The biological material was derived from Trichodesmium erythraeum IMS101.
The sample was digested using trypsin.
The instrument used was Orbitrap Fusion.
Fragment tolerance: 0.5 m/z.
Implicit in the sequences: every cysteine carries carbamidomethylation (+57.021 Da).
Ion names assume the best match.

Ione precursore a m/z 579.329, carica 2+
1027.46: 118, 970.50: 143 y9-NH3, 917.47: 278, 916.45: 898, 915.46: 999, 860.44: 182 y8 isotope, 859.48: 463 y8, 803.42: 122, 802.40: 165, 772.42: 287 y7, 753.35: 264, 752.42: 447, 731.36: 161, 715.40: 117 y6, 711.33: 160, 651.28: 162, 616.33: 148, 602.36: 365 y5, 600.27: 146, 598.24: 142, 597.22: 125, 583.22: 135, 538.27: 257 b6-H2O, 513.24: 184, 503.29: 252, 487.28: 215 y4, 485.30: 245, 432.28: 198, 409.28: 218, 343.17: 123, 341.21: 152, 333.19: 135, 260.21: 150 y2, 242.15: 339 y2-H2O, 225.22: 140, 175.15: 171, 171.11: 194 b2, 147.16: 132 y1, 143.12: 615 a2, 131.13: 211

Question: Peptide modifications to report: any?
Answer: None to report.

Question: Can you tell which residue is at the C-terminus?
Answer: K, that is, lysine.

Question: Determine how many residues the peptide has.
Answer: 11 amino acid residues.

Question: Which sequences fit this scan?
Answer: GIQSGIDNIIK
Probability correct: 0.99

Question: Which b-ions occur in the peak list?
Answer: b2.